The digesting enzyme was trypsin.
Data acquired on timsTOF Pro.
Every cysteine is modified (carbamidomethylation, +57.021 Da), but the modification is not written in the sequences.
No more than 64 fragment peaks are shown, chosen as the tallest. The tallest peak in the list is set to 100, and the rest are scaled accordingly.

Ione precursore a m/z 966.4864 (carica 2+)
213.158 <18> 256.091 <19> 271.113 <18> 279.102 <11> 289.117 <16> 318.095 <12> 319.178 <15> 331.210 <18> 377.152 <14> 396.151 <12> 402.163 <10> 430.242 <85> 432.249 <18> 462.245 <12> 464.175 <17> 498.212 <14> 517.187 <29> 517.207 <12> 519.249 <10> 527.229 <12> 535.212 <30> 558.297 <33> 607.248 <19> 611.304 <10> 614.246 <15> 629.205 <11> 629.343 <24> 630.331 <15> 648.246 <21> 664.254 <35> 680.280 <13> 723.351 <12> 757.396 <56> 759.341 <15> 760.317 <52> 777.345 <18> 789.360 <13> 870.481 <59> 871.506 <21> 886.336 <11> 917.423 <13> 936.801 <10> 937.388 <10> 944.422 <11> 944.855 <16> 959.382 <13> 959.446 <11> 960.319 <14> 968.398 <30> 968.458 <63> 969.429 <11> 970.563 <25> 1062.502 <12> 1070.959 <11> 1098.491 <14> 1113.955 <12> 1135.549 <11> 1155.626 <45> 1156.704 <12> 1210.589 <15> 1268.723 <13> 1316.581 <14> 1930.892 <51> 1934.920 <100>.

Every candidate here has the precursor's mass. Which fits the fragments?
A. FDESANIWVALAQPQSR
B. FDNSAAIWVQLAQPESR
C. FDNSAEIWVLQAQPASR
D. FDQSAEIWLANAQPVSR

C fits best. The number of matched b and y ions is 6 for A, 3 for B, 13 for C and 0 for D.

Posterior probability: 0.99
Annotated peaks:
  430.24 y(4)
  870.48 y(8)
  757.40 y(7)
  760.32 b(7)-NH3
  1155.63 y(10)
  664.25 b(6)
  558.30 y(5)
  535.21 b(5)
  629.34 y(6)
  777.35 b(7)
  464.18 b(4)
  759.34 b(7)-H2O
  377.15 b(3)
  1268.72 y(11)
  1062.50 b(9)
  517.21 b(5)-H2O
  402.16 int(NSAE)